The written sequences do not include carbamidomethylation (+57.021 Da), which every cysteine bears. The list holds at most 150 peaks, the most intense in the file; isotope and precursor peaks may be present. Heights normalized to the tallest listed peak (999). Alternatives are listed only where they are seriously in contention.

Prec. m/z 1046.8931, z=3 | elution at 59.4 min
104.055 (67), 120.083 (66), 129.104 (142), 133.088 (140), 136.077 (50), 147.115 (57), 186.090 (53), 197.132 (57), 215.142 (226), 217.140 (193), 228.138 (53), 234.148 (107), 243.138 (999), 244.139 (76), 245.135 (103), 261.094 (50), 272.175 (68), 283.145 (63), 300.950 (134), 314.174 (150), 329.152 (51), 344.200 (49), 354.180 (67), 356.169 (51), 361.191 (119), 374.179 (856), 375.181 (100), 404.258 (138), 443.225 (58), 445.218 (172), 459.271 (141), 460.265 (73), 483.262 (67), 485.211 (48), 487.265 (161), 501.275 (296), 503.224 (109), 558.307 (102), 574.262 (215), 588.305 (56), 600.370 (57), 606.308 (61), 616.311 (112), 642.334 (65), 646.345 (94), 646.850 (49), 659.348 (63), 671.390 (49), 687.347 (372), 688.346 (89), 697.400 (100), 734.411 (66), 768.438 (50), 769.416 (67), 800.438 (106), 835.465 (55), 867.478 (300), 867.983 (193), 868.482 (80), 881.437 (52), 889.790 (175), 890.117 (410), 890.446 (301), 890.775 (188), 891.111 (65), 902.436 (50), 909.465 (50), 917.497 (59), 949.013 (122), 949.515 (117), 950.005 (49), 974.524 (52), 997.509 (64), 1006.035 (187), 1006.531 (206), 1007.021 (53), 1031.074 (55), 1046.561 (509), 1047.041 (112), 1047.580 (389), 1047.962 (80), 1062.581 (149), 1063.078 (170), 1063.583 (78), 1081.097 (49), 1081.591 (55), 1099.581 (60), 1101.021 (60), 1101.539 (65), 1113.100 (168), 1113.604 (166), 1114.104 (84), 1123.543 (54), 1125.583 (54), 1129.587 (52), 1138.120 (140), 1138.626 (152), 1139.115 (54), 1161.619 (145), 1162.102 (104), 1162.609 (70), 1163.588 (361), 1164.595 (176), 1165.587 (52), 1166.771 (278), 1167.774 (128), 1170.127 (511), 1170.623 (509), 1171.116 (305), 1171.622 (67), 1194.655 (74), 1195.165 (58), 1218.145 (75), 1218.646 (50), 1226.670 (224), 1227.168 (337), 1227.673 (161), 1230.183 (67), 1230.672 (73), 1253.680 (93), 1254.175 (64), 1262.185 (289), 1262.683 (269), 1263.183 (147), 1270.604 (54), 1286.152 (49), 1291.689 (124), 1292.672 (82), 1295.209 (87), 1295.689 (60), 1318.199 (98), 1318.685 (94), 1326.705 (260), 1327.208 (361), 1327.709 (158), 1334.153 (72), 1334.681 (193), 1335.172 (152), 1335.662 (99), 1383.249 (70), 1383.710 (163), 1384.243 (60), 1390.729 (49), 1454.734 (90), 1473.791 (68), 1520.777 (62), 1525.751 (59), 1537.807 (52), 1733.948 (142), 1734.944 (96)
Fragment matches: 147.115 is y1 +K | 234.148 is y2 +S | 404.258 is y4 +GI | 734.411 is y8 | 1163.588 is y12 | 1291.689 is y13 +K | 646.345 is y13 2+ | 1537.807 is y15 +FV | 769.416 is y15 2+ | 1733.948 is y17 +PV | 867.478 is y17 2+ | 949.013 is y18 2+ +Y | 1006.035 is y19 2+ +N | 1062.581 is y20 2+ +L | 1113.100 is y21 2+ +T | 1170.127 is y22 2+ +N | 1226.670 is y23 2+ +I | 1262.185 is y24 2+ +A | 1326.705 is y25 2+ +E | 1383.249 is y26 2+ +I | 243.138 is b2 +LE | 374.179 is b3 +M | 487.265 is b4 +I | 616.311 is b5 +E | 687.347 is b6 +A | 800.438 is b7 +I | 1318.685 is b24 2+ | 129.104 is y1-H2O | 1099.581 is y12-CH4SO | 1081.097 is y21-CH4SO 2+ | 1138.120 is y22-CH4SO 2+ | 1161.619 is y22-NH3 2+ | 1218.145 is y23-NH3 2+ | 1230.183 is y24-CH4SO 2+ | 1253.680 is y24-NH3 2+ | 1318.199 is y25-NH3 2+ | 356.169 is b3-H2O | 997.509 is b9-H2O | 215.142 is a2 | 459.271 is a4 | 659.348 is a6 | 186.090 is AN internal | 197.132 is PV internal | 217.140 is MI-CO internal | 228.138 is IN internal | 245.135 is MI internal | 261.094 is EM internal | 283.145 is PAN internal | 314.174 is IEA internal | 344.200 is PVF internal | 445.218 is MIEA internal | 503.224 is EMIE internal | 104.055 is imm(M) | 120.083 is imm(F) | 136.077 is imm(Y) | 244.139 is b2 13C | 375.181 is b3 13C | 646.850 is y13 2+ 13C | 688.346 is b6 13C | 867.983 is y17 2+ 13C | 868.482 is y17 2+ 13C2 | 949.515 is y18 2+ 13C | 1006.531 is y19 2+ 13C | 1063.078 is y20 2+ 13C | 1063.583 is y20 2+ 13C2 | 1081.591 is y21-CH4SO 2+ 13C | 1113.604 is y21 2+ 13C | 1114.104 is y21 2+ 13C2 | 1138.626 is y22-CH4SO 2+ 13C | 1164.595 is y12 13C | 1170.623 is y22 2+ 13C | 1171.116 is y22 2+ 13C2 | 1171.622 is y22 2+ 13C3 | 1218.646 is y23-NH3 2+ 13C | 1227.168 is y23 2+ 13C | 1227.673 is y23 2+ 13C2 | 1254.175 is y24-NH3 2+ 13C | 1262.683 is y24 2+ 13C | 1263.183 is y24 2+ 13C2 | 1327.208 is y25 2+ 13C | 1327.709 is y25 2+ 13C2 | 1734.944 is y17 13C
Hits:
#1 LEMIEAINTLNYPVFVKPANM[Oxidation]GSSVGISK [secure]
Chemical formula: C140H228N34O43S2
Calculated monoisotopic mass: 3137.6141 Da
Share of listed intensity explained: 65%
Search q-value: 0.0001
Source protein: D-alanine--D-alanine ligase (ddl, A0A1D2KKK7)
Position in protein: 171-199
Precursor neutral mass: 3137.657 Da

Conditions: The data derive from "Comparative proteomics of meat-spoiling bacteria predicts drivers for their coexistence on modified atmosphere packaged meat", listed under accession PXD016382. Sample details: material: bacterial cells; medium: meat simulation medium; time: exponential growth phase. Enzyme used for proteolysis: trypsin. Spectra were recorded on Q Exactive HF-X using HCD fragmentation.